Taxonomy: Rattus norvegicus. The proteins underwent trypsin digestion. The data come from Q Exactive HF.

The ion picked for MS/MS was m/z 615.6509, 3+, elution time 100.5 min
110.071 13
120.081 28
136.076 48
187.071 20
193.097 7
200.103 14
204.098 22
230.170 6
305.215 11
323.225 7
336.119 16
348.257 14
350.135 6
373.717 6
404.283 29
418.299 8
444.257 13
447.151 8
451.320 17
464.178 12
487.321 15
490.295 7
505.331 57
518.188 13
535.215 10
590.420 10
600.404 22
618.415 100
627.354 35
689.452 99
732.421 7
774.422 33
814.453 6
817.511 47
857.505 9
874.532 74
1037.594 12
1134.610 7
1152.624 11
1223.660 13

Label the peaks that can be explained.
- 136.076: Y immonium
- 187.071: y2-NH3+
- 200.103: internal AQ
- 204.098: y2+
- 305.215: intact tag
- 336.119: internal GYD
- 350.135: internal YDA
- 404.283: b1+
- 464.178: internal QGYD
- 487.321: b2-H2O+
- 505.331: b2+
- 590.420: a3+
- 600.404: b3-H2O+
- 618.415: b3+
- 689.452: b4+
- 817.511: b5+
- 857.505: b6-NH3+
- 874.532: b6+
- 1037.594: b7+
- 1134.610: b8-H2O+
- 1152.624: b8+
- 1223.660: b9+

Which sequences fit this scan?
[+304.2071]-VTIAQGYDALSSMAN
Estimated probability: 99%

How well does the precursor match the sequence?
Theoretical m/z = 615.6510, thus error = -0.1 ppm.

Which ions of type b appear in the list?
b1, b2, b3, b4, b5, b6, b7, b8 and b9.

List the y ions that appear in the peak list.
y2.